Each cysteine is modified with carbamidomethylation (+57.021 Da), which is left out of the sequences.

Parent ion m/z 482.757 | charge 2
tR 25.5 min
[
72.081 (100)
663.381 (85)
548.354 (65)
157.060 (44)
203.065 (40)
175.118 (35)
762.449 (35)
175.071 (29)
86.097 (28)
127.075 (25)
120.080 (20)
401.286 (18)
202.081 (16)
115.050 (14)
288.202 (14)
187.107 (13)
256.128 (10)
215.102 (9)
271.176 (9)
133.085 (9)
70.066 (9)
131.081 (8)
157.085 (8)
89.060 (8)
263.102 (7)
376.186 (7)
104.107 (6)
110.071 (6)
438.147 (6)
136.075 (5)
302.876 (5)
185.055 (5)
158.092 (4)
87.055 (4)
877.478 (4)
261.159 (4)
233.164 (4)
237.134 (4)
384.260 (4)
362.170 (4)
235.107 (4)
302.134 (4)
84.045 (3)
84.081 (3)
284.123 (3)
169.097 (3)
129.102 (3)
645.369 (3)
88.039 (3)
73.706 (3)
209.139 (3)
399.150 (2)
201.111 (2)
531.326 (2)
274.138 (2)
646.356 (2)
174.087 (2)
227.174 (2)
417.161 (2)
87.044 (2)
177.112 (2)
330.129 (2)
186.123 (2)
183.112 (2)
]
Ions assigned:
| m/z | ion |
|---|---|
| 72.08 | imm. V |
| 86.10 | imm. L/I |
| 88.04 | imm. D |
| 120.08 | imm. F |
| 158.09 | y1-NH3 |
| 175.07 | a2 |
| 175.12 | y1 |
| 185.06 | b2-H2O |
| 187.11 | int N(deam)V-CO |
| 203.07 | b2 |
| 215.10 | int N(deam)V |
| 227.17 | int LL |
| 233.16 | int FL-CO |
| 235.11 | int DF-CO |
| 261.16 | int FL |
| 263.10 | int DF |
| 271.18 | y2-NH3 |
| 274.14 | a3 |
| 284.12 | b3-H2O |
| 288.20 | y2 |
| 302.13 | b3 |
| 330.13 | int N(deam)VD |
| 362.17 | int VDF |
| 376.19 | int DFL |
| 384.26 | y3-NH3 |
| 399.15 | b4-H2O |
| 401.29 | y3 |
| 417.16 | b4 |
| 531.33 | y4-NH3 |
| 548.35 | y4 |
| 645.37 | y5-H2O |
| 646.36 | y5-NH3 |
| 663.38 | y5 |
| 762.45 | y6 |
| 877.48 | y7 |
ID: SN(deam)VDFLLR (confidence 0.99)
Formula: C43H69N11O14
Stretches of unproven order: none

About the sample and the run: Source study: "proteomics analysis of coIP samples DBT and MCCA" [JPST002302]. This one is from Mus musculus. Sample conditions: treatment: anti-MCCA antibody pull-down. Protease used: trypsin. Instrument used: Q Exactive. Fragmentation used: HCD.